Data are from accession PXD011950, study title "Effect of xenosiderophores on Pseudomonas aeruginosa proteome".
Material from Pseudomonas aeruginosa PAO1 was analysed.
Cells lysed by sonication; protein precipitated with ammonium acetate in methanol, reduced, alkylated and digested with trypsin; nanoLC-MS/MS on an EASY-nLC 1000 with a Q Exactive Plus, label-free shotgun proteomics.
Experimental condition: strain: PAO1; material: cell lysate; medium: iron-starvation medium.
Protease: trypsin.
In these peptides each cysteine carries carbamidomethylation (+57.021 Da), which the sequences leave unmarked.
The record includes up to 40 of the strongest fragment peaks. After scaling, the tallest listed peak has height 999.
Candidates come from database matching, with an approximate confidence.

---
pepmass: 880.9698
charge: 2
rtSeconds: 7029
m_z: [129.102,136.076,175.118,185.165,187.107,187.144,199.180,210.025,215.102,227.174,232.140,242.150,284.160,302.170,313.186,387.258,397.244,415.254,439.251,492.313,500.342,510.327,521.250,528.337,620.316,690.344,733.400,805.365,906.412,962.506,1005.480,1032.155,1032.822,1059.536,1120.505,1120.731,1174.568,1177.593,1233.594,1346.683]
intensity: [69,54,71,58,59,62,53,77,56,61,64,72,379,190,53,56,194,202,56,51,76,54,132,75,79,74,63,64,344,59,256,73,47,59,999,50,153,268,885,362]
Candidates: {"ISTLLIDVTDEESIGR": 0.99}
Molecular formula: C75H129N19O29 | Theoretical neutral mass: 1759.9204 Da | Mass error: +2.7 ppm | Bonds covered: 10 of 15 | Protein: Probable short chain dehydrogenase (PA3330, Q9HYR5) | Taxon: Pseudomonas aeruginosa | Observed mass: 1759.925 Da | Order not fixed by the main ion series: I1-T3, E11-I14
Assigned peaks:
y(1): 175.118
int(DV-CO): 187.107
int(LL-CO): 199.180
int(DV): 215.102
int(LL): 227.174
y(2): 232.140
b(3)-H2O: 284.160
b(3): 302.170
a(4): 387.258
b(4)-H2O: 397.244
b(4): 415.254
a(5): 500.342
b(5)-H2O: 510.327
b(5): 528.337
y(6): 690.344
y(7): 805.365
y(8): 906.412
y(9): 1005.480
y(10): 1120.505
y(11): 1233.594
y(12): 1346.683